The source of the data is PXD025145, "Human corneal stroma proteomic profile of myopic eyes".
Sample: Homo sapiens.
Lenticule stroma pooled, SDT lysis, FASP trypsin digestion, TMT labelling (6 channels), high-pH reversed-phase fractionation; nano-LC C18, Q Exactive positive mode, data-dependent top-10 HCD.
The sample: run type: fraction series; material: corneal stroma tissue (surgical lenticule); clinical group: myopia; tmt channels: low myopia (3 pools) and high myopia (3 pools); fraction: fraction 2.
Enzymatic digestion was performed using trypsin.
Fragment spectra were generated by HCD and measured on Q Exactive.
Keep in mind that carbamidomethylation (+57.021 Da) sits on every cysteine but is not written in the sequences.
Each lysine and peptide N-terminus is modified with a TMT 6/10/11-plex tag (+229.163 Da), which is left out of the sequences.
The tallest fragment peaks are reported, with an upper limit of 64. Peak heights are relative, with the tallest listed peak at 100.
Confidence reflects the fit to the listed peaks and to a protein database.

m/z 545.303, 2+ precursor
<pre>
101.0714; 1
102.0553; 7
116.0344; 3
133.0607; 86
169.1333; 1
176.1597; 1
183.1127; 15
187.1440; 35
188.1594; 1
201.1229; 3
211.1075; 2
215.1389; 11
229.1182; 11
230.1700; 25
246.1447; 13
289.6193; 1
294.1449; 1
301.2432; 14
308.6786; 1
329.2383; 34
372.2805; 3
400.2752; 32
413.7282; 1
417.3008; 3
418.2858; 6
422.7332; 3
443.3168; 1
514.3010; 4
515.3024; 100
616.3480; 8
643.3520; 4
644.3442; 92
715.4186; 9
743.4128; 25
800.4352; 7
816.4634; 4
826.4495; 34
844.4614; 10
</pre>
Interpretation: VAN(deam)EVTLN
Reliability: 0.99
PTMs: deamidation on N3
Formula: C44[13C]4H81N10[15N]O17
Calculated monoisotopic mass: 1088.5916 Da
Bond coverage: 7 of 7
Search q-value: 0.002
Protein: Lumican (LUM, P51884)
Position in protein: 331-338
Organism: Homo sapiens
Measured neutral mass: 1088.591 Da
Annotated peaks:
mz,ion
133.0607,y1
246.1447,y2
329.2383,b1
400.2752,b2
515.3024,b3
644.3442,b4
743.4128,b5
844.4614,b6
116.0344,y1-NH3
229.1182,y2-NH3
826.4495,b6-H2O
301.2432,a1
372.2805,a2
616.3480,a4
715.4186,a5
816.4634,a6
183.1127,int VT-H2O
187.1440,int TL-CO
201.1229,int VT
215.1389,int TL
102.0553,E immonium
230.1700,cleaved tag